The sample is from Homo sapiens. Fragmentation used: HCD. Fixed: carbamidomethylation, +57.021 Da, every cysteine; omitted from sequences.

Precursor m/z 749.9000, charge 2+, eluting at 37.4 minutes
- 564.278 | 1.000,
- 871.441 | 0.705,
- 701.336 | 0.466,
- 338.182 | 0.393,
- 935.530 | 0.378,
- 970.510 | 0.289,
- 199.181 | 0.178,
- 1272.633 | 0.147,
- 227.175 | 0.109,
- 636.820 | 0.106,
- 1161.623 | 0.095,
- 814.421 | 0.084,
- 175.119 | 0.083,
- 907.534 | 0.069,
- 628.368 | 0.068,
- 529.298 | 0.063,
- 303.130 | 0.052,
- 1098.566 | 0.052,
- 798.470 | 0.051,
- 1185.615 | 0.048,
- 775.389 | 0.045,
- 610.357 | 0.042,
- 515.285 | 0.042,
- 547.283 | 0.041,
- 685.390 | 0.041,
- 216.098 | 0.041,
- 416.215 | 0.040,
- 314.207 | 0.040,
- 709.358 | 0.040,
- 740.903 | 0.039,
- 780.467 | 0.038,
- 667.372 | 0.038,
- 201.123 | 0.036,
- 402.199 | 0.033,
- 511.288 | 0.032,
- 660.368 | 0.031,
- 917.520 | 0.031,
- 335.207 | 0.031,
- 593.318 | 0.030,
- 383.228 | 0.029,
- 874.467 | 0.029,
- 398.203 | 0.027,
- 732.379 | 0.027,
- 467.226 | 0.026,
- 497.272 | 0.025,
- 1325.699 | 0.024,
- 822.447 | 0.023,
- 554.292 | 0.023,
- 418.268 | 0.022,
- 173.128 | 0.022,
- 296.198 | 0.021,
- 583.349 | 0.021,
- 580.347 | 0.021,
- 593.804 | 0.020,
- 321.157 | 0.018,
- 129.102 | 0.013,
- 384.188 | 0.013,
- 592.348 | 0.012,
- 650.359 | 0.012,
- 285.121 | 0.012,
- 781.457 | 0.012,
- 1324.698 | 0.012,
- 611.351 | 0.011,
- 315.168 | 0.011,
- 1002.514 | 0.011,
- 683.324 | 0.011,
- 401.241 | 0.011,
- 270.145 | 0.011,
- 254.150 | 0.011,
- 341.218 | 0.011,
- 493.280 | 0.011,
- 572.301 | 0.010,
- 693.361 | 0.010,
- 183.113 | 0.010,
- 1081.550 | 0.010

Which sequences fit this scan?
LLSSQVGLHPEYR
Match confidence: good

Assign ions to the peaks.
175.12 = y1, 338.18 = y2, 467.23 = y3, 564.28 = y4, 701.34 = y5, 814.42 = y6, 871.44 = y7, 970.51 = y8, 1098.57 = y9, 1272.63 = y11, 636.82 = y11²⁺, 693.36 = y12²⁺, 227.18 = b2, 314.21 = b3, 401.24 = b4, 529.30 = b5, 628.37 = b6, 685.39 = b7, 798.47 = b8, 935.53 = b9, 1161.62 = b11, 1324.70 = b12, 321.16 = y2-NH3, 683.32 = y5-H2O, 1081.55 = y9-NH3, 296.20 = b3-H2O, 383.23 = b4-H2O, 511.29 = b5-H2O, 610.36 = b6-H2O, 667.37 = b7-H2O, 780.47 = b8-H2O, 917.52 = b9-H2O, 199.18 = a2, 907.53 = a9, 740.90 = prec-H2O²⁺, 173.13 = int. LS-CO, 183.11 = int. LS-H2O, 201.12 = int. LS, 216.10 = int. SQ, 285.12 = int. SSQ-H2O, 303.13 = int. SSQ, 315.17 = int. SQV, 402.20 = int. SSQV, 416.22 = int. LSSQ

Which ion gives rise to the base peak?
That peak, m/z 564.278, is y4: the last 4 residues (PEYR), charge 1+.